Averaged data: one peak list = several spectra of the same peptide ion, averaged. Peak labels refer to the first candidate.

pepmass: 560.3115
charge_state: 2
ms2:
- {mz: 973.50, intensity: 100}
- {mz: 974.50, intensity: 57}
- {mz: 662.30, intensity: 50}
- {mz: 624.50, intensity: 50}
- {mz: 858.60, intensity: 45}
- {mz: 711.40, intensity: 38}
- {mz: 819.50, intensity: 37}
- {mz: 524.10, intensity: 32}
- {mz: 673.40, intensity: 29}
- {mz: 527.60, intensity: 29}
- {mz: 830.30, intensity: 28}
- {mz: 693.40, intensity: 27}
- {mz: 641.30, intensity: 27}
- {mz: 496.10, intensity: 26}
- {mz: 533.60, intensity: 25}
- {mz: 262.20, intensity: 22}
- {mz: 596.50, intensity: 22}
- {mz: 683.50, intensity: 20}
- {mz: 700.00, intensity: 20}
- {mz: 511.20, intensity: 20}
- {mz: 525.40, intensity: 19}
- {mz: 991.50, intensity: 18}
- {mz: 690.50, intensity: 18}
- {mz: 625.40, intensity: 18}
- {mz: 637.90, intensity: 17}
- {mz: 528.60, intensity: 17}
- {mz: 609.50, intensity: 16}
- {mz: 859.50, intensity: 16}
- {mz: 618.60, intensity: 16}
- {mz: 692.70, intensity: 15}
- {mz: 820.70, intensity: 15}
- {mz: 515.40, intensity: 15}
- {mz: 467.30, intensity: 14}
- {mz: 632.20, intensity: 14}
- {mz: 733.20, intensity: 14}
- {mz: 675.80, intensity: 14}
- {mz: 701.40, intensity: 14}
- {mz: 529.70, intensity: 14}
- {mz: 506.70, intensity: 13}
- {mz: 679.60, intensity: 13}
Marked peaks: 262.20 (y2 +DK), 496.10 (y4 +SF), 609.50 (y5 +L), 819.50 (y7 +PI), 511.20 (b5), 624.50 (b6 +L), 711.40 (b7 +S), 858.60 (b8 +F), 973.50 (b9 +D), 693.40 (b7-H2O), 625.40 (b6 isotope), 859.50 (b8 isotope), 974.50 (b9 isotope)
Leading candidate: GSRPILSFDK, high, 99%
Theoretical neutral mass: 1118.6084 Da | Protein match: Ribosome biogenesis protein brx1 (brx1, Q9HGL6) | Location: 144-153

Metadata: The sample derives from Schizosaccharomyces pombe. Precursor fragmentation: CID. Fragment m/z values are accurate only to about 0.5.